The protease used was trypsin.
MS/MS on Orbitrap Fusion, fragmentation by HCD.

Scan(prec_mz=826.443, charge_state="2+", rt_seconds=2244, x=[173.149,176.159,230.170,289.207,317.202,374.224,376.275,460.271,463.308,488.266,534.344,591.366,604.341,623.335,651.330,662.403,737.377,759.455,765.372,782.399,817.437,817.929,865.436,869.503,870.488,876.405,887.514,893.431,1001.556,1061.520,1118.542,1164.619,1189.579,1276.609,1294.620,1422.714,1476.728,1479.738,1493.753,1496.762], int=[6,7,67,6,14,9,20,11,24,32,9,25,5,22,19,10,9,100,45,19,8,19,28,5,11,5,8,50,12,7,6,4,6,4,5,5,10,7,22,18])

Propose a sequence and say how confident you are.
[TMT6plex]-SGNYNQPAGASK[TMT6plex]
Probability correct: 99%

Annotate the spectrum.
759.46: y6
230.17: intact tag
893.43: b6
765.37: b5
488.27: b3
865.44: a6
591.37: y4
463.31: y2
623.34: a4
376.28: y1
817.93: prec-NH3(2+)
651.33: b4
317.20: b1
1001.56: y8
460.27: a3
870.49: y7-NH3
662.40: y5
534.34: y3
374.22: b2
737.38: a5
817.44: prec-H2O(2+)
887.51: y7
1061.52: b8
289.21: a1
1189.58: b10
1118.54: b9
876.41: b6-NH3
869.50: y7-H2O
1164.62: y9
1276.61: b11

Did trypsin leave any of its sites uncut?
Zero missed sites.

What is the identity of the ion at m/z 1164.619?
What appears at m/z 1164.619 is y9, namely the last 9 residues (YNQPAGASK), charge 1+.

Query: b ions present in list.
b1, b2, b3, b4, b5, b6, b8, b9, b10 and b11.